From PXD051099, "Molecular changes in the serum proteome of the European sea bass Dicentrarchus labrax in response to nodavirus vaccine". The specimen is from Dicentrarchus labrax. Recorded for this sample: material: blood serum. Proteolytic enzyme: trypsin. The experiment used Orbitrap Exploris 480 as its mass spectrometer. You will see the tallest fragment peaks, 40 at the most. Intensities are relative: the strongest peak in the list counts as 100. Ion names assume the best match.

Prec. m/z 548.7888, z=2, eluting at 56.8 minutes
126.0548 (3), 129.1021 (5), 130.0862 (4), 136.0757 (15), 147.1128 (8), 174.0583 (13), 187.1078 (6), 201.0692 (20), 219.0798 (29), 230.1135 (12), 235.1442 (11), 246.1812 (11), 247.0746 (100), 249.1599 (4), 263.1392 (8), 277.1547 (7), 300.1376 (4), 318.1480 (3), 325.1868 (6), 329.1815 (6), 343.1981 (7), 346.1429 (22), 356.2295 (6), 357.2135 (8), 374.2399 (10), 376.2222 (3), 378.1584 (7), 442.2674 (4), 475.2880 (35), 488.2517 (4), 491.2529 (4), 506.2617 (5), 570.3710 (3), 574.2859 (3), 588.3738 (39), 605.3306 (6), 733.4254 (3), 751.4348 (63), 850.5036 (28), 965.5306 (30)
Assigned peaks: [(247.07, "b2"), (751.43, "y6"), (588.37, "y5"), (475.29, "y4"), (965.53, "y8"), (219.08, "a2"), (850.50, "y7"), (346.14, "b3"), (136.08, "imm. Y"), (230.11, "internal TQ"), (246.18, "y2"), (235.14, "internal VY-CO"), (374.24, "y3"), (147.11, "y1"), (357.21, "y3-NH3"), (263.14, "internal VY"), (277.15, "internal YL"), (343.20, "internal LTQ"), (356.23, "y3-H2O"), (329.18, "internal TQV"), (325.19, "internal LTQ-H2O"), (506.26, "internal YLTQ"), (129.10, "y1-H2O"), (249.16, "internal YL-CO"), (130.09, "y1-NH3"), (442.27, "internal LTQV"), (491.25, "internal DVYL"), (733.43, "y6-H2O"), (376.22, "y6^2+"), (318.15, "a3")]
Interpretation: MDVYLTQVK (99%)
Modifications: none | Calculated monoisotopic mass: 1095.5634 Da | Precursor error: -0.4 ppm | Intensity explained: 88% | Cleavages seen: 8 of 8 | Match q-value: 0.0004 | Source protein: Apolipoprotein A-I (LOC127362115, A0A8P4GDQ8) | Protein positions: 36-44 | Species: Dicentrarchus labrax | Observed mass: 1095.563 Da